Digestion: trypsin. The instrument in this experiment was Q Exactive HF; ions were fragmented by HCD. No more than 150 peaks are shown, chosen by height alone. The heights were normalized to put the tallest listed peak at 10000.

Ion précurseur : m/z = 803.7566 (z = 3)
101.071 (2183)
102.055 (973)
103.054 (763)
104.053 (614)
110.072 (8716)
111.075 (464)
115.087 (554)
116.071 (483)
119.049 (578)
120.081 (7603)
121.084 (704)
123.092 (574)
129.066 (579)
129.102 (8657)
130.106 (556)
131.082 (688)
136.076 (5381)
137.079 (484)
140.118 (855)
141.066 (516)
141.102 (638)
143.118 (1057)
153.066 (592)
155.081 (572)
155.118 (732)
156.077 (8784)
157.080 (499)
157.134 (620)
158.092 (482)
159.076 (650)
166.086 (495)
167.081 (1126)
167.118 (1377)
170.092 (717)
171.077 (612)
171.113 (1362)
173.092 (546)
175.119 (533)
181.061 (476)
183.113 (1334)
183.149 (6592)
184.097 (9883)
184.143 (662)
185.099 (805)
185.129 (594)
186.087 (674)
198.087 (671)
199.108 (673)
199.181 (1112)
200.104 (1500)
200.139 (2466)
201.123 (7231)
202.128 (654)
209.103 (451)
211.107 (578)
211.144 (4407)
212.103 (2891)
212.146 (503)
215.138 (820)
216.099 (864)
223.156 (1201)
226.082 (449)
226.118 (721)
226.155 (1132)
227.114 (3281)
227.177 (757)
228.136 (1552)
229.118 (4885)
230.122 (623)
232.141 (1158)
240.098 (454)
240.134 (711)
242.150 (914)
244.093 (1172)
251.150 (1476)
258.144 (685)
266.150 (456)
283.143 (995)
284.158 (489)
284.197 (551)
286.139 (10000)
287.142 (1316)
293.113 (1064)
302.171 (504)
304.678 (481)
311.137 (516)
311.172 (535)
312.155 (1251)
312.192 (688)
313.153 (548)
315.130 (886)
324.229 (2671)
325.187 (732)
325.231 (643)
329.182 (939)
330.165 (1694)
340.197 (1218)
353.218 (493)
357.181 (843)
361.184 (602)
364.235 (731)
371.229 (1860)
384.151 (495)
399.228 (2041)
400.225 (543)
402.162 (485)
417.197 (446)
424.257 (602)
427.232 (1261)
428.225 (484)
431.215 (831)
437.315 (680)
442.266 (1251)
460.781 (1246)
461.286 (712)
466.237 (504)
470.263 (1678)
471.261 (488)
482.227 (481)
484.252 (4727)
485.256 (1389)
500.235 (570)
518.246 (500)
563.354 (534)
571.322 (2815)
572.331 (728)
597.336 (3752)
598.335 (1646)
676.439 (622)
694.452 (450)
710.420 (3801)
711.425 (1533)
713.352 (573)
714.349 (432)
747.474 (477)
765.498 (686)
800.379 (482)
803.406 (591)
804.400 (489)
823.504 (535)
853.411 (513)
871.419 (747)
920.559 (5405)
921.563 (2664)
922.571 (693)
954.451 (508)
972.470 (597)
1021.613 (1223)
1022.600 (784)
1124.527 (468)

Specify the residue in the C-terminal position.
H (histidine).

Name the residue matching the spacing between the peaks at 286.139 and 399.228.
For a gap of 113.089, the match is leucine or isoleucine (L/I), with residue mass 113.084.

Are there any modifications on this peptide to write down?
Yes, this peptide carries succinylation on K13.

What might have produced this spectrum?
DLGLAQDSATSTK(succ)TPILLGSLAH
Certainty: 0.90

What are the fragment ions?
101.071 is imm(Q) | 110.072 is imm(H) | 111.075 is imm(H)+i | 156.077 is y1 | 157.080 is y1+i | 201.123 is a2 | 202.128 is a2+i | 209.103 is y2-H2O | 211.107 is b2-H2O | 227.114 is y2 | 229.118 is b2 | 230.122 is b2+i | 242.150 is internal GLA | 258.144 is a3 | 284.197 is internal LGL | 286.139 is b3 | 287.142 is b3+i | 312.192 is internal TPI | 315.130 is internal AQD | 324.229 is internal PIL | 325.231 is internal PIL+i | 329.182 is internal GSLA | 340.197 is y3 | 371.229 is a4 | 399.228 is b4 | 402.162 is internal AQDS | 417.197 is internal STK(succ) | 427.232 is y4 | 431.215 is internal TK(succ)T | 437.315 is internal PILL | 442.266 is a5 | 460.781 is y9²⁺ | 461.286 is y9²⁺+i | 466.237 is y5-H2O | 470.263 is b5 | 484.252 is y5 | 485.256 is y5+i | 518.246 is internal TSTK(succ) | 597.336 is y6 | 598.335 is y6+i | 710.420 is y7 | 711.425 is y7+i | 713.352 is b7 | 714.349 is b7+i | 800.379 is b8 | 823.504 is y8 | 853.411 is b9-H2O | 871.419 is b9 | 920.559 is y9 | 921.563 is y9+i | 922.571 is y9+2i | 954.451 is b10-H2O | 972.470 is b10 | 1021.613 is y10

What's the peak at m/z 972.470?
At m/z 972.470 the ion is b10, which denotes the first 10 residues (DLGLAQDSAT), charge 1+.

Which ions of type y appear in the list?
y1, y2, y3, y4, y5, y6, y7, y8, y9 and y10.

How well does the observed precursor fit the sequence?
Compared with the calculated m/z (803.7551), the error amounts to +1.9 ppm.

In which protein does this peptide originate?
3-hydroxyisobutyrate dehydrogenase, mitochondrial (Hibadh, Q99L13), residues 284 to 306.